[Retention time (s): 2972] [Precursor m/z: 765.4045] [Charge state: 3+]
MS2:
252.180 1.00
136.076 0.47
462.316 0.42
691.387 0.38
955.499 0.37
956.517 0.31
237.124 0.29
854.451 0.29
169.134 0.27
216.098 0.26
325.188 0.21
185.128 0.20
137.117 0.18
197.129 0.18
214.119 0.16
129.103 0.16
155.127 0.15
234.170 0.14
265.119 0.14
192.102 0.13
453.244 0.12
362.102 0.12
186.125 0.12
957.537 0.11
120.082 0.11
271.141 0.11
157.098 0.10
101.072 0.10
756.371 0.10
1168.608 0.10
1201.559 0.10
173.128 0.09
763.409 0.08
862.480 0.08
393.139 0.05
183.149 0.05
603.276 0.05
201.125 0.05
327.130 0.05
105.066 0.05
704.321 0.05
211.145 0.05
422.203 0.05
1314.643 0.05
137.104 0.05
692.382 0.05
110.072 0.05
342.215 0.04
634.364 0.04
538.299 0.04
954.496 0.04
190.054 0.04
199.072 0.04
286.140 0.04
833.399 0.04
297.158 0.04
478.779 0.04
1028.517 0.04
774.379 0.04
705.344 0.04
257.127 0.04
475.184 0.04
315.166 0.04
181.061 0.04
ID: YTPVQQGPVGVNVTYGGDPIPK(+8.01)
Chance of being right: 90%
Lower-ranked matches: n/a
Elemental formula: C98[13C]6H160N24[15N]2O32
Cleavages seen: 10 of 21
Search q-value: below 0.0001
Protein match: Filamin-A (FLNA, P21333)
Protein positions: 937-958
Residues whose order the peaks leave open: Y1-T2, P3-G7, P8-V11, N12-V13, G17-D18, P19-I20
Labelled peaks: 101.072 [immonium Q], 129.103 [int. VG-CO], 136.076 [immonium Y], 137.117 [y1-H2O], 155.127 [y1], 157.098 [int. VG], 169.134 [int. PV-CO], 173.128 [int. VT-CO], 183.149 [int. PI-CO], 186.125 [int. VN-CO], 197.129 [int. PV], 201.125 [int. VT], 211.145 [int. PI], 214.119 [int. VN], 234.170 [y2-H2O], 237.124 [a2], 252.180 [y2], 257.127 [int. QQ], 265.119 [b2], 271.141 [int. GVN], 297.158 [int. NVT-H2O], 315.166 [int. NVT], 325.188 [int. PVQ], 327.130 [int. GGDP], 393.139 [int. YGGD], 453.244 [int. PVQQ], 462.316 [y4], 634.364 [y6], 691.387 [y7], 756.371 [b7-H2O], 774.379 [b7], 854.451 [y8], 955.499 [y9], 1168.608 [y11]

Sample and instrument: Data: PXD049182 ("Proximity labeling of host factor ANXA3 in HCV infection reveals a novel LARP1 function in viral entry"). Sample details: organism: Homo sapiens; hepatitis C virus; strain: Huh7.5; material: cell lysate streptavidin pull-down; extract: biotinylated proteins, streptavidin enrichment, in-gel trypsin digest. Cleaved with trypsin. The instrument in this experiment was Q Exactive; ions were fragmented by HCD.